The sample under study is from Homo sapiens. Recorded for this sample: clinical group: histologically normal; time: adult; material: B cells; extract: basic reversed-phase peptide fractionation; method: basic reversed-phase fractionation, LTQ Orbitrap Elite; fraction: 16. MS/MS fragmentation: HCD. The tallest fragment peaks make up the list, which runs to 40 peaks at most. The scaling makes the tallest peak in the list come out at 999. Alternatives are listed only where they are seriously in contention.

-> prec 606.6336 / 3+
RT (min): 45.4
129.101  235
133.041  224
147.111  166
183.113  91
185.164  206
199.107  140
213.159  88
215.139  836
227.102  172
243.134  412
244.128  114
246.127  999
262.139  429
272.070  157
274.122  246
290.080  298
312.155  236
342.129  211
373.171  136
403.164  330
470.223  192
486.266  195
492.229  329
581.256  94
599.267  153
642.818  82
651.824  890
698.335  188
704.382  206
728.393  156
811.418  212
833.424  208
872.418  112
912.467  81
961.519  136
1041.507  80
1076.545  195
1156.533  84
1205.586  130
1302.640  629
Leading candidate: LEC(cam)LPEDKEVLTEDK
How sure: confident, 99%
Modifications: carbamidomethylation on C3 | Molecular formula: C77H128N18O30S | Theoretical neutral mass: 1816.8764 Da | Mass error: +1.4 ppm | Cleavages seen: 11 of 14 | Protein: Ubiquitin-like modifier-activating enzyme 1 (UBA1, P22314) | Position in protein: 429-443 | Taxon: Homo sapiens
Annotated peaks: 129.101 (y1-H2O+), 133.041 (immonium C(cam)), 147.111 (y1+), 185.164 (internal VL-CO), 199.107 (internal PE-CO), 213.159 (internal VL), 215.139 (a2+), 227.102 (internal PE), 243.134 (b2+), 244.128 (y2-H2O+), 246.127 (internal C(cam)L-CO), 262.139 (y2+), 272.070 (internal EC(cam)-H2O), 274.122 (internal C(cam)L), 290.080 (internal EC(cam)), 342.129 (internal PED), 373.171 (y3-H2O+), 403.164 (b3+), 470.223 (internal PEDK), 492.229 (y4+), 599.267 (internal PEDKE), 642.818 (y11-H2O++), 651.824 (y11++), 698.335 (internal PEDKEV), 704.382 (y6+), 833.424 (y7+), 961.519 (y8+), 1076.545 (y9+), 1205.586 (y10+), 1302.640 (y11+)